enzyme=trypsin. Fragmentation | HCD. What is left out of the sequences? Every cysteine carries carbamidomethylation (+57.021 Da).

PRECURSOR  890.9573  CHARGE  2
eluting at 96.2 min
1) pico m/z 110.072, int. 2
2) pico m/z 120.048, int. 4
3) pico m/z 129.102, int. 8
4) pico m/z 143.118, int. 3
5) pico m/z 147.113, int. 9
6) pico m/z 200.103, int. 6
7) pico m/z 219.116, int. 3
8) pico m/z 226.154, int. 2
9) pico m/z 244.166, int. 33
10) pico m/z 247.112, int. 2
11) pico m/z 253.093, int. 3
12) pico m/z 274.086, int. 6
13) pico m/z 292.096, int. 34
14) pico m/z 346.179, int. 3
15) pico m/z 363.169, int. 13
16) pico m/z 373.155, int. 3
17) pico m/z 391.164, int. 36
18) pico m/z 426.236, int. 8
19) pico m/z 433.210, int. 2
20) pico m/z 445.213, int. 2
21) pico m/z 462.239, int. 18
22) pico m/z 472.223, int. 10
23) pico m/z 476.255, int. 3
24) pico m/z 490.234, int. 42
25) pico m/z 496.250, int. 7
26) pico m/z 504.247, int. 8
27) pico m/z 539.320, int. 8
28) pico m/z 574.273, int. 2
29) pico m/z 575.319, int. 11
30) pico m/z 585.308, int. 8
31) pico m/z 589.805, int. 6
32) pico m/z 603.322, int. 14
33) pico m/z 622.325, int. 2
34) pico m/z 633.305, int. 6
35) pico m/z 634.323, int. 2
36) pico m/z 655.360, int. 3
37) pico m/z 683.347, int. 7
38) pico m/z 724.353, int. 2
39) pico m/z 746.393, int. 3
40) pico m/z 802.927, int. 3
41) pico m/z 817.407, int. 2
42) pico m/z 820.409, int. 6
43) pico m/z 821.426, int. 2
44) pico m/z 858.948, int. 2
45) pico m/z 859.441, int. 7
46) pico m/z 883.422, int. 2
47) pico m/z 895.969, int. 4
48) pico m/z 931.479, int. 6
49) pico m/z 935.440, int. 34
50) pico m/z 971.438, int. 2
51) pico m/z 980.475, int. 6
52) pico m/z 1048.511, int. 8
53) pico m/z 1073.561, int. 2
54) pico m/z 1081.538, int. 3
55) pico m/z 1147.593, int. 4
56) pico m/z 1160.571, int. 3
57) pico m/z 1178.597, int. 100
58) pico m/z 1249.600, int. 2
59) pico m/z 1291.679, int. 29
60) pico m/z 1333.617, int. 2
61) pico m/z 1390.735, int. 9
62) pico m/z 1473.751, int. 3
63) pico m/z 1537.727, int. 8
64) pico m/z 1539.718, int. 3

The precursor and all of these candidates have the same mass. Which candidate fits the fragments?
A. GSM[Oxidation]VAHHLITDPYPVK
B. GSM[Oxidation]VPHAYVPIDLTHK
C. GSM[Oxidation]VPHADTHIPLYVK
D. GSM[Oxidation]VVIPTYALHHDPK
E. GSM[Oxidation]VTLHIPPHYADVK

D, i.e. GSM[Oxidation]VVIPTYALHHDPK. Matches among the b and y ions: 4 for A, 4 for B, 4 for C, 15 for D and 4 for E.

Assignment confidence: 99%
Peak identities: 110.072 Imm-H, 129.102 y(1)-H2O, 147.113 y(1), 219.116 M[Oxidation]V-CO internal, 226.154 y(2)-H2O, 244.166 y(2), 247.112 M[Oxidation]V internal, 253.093 HD internal, 274.086 b(3)-H2O, 292.096 b(3), 346.179 M[Oxidation]VV internal, 363.169 a(4), 373.155 b(4)-H2O, 391.164 b(4), 426.236 b(5)-CH4SO, 433.210 SM[Oxidation]VV internal, 462.239 a(5), 472.223 b(5)-H2O, 490.234 b(5), 496.250 y(4), 539.320 b(6)-CH4SO, 575.319 a(6), 585.308 b(6)-H2O, 589.805 y(10)++, 603.322 b(6), 633.305 y(5), 634.323 b(12)-H2O++, 683.347 PTYALH internal, 746.393 y(6), 1081.538 y(9), 1160.571 y(10)-H2O, 1178.597 y(10), 1291.679 y(11), 1390.735 y(12), 1473.751 b(14)-CH4SO, 1537.727 b(14)